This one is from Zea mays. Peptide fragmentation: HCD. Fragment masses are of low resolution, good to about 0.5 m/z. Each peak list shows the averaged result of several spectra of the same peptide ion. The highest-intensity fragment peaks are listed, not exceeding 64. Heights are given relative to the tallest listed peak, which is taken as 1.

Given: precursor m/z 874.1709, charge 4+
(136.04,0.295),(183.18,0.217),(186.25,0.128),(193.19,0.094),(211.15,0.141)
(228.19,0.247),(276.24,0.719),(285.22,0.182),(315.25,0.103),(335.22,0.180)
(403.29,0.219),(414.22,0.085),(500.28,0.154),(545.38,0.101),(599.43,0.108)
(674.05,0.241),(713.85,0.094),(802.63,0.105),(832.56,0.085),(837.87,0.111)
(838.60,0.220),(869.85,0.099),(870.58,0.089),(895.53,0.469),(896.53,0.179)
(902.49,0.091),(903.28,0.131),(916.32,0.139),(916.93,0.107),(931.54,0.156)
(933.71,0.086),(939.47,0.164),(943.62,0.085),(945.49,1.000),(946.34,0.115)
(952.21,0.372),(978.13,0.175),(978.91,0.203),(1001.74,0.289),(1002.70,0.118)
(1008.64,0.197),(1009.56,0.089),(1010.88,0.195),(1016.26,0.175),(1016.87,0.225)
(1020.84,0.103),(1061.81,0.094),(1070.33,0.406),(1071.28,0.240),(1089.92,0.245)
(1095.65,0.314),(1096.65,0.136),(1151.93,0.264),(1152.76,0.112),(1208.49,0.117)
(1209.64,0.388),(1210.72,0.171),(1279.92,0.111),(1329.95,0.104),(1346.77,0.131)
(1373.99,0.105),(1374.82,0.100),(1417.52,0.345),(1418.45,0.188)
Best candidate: LNGYNVSSDELYHVVEASGLHNSLGGYLNDTR
Match confidence: almost certain
Other contenders: none
Mods: none; Elemental formula: C151H229N43O53; Calculated mass: 3492.6546 Da; Explained intensity: 64%; Bonds covered: 19 of 31; From protein: Acyclic sesquiterpene synthase (TPS1, Q84ZW8); Protein positions: 131-162; Protein's organism: Zea mays
Explained peaks: y26^3 = 945.49, y2 = 276.24, y8 = 895.53, y20^2 = 1070.33, y11 = 1209.64, y18^2 = 952.21, y26^2 = 1417.52, y10 = 1095.65, Y immonium = 136.04, y19^2 = 1001.74, y21^2 = 1151.93, b2 = 228.19, y30^3 = 1089.92, y12^2 = 674.05, y9 = 1008.64, b3 = 285.22, y8 M+1 = 896.53, y28^3 = 1016.26, y11 M+1 = 1210.72, b2-NH3 = 211.15, y25^3 = 916.32, y10 M+1 = 1096.65, y12 = 1346.77, y22^2 = 1208.49, y16^2 = 837.87, y25^2 = 1373.99, y15^2 = 802.63, b5-NH3 = 545.38, p-H2O^4 = 869.85, y20^3 = 713.85, y17^2 = 902.49, y9 M+1 = 1009.56